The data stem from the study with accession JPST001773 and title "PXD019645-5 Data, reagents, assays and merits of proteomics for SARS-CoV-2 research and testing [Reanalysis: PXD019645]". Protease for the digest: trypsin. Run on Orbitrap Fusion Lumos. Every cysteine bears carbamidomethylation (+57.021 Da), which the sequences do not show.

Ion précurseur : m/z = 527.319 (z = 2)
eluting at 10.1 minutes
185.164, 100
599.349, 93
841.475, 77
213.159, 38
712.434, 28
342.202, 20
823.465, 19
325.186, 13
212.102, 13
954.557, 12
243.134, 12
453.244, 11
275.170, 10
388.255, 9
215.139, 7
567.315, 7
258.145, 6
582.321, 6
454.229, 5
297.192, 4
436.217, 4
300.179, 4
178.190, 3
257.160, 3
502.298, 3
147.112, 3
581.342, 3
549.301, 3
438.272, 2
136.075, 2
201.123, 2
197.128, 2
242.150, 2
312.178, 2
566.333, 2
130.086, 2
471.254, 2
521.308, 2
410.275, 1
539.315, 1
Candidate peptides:
- VIELPNIQK | 0.99
Formula: C48H84N12O14
Calculated monoisotopic mass: 1052.6230 Da
Cleavages seen: 8 of 8
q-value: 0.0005
Explained peaks: 147.112 is y1, 275.170 is y2, 388.255 is y3, 502.298 is y4, 599.349 is y5, 300.179 is y5²⁺, 712.434 is y6, 841.475 is y7, 954.557 is y8, 213.159 is b2, 342.202 is b3, 130.086 is y1-NH3, 257.160 is y2-H2O, 258.145 is y2-NH3, 582.321 is y5-NH3, 823.465 is y7-H2O, 185.164 is a2, 212.102 is int PN, 215.139 is int IE-CO, 242.150 is int IQ, 243.134 is int IE, 325.186 is int LPN, 438.272 is int LPNI, 453.244 is int PNIQ, 454.229 is int ELPN